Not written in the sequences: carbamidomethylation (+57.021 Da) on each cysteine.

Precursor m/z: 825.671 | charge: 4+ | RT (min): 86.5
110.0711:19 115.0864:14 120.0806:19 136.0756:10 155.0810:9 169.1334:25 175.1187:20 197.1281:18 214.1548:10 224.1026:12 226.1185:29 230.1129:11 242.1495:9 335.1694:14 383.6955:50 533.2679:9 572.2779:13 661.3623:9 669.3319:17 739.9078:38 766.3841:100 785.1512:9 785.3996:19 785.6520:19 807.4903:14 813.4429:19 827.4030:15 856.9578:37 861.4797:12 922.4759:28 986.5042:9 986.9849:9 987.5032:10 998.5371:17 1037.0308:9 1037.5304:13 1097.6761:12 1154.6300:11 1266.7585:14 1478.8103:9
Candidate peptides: {"[Carbamyl]-TPVANQSSNLTATQMSFPVQGVHTVAQTVSR": "35%"}
Neutral mass: 3298.655 Da
Explained peaks: imm H at 110.0711, imm F at 120.0806, y1 at 175.1187, b2-H2O at 224.1026, y6 at 661.3623, y14^2+ at 739.9078, y15^2+ at 813.4429, y16^2+ at 856.9578, y8 at 861.4797, y17^2+ at 922.4759, y18^2+ at 986.5042, y9 at 998.5371, y19^2+ at 1037.0308, y19^2+ isotope at 1037.5304, y11 at 1154.6300, y14 at 1478.8103

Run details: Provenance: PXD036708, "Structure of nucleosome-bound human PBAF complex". Sample source (organism): Homo sapiens. The sample: strain: Expi293F; material: purified recombinant PBAF complex bound to acetylated nucleosome; treatment: DSS cross-linking with ADP-BeF3. Proteins were digested with trypsin. Data were collected with HCD fragmentation on Q Exactive.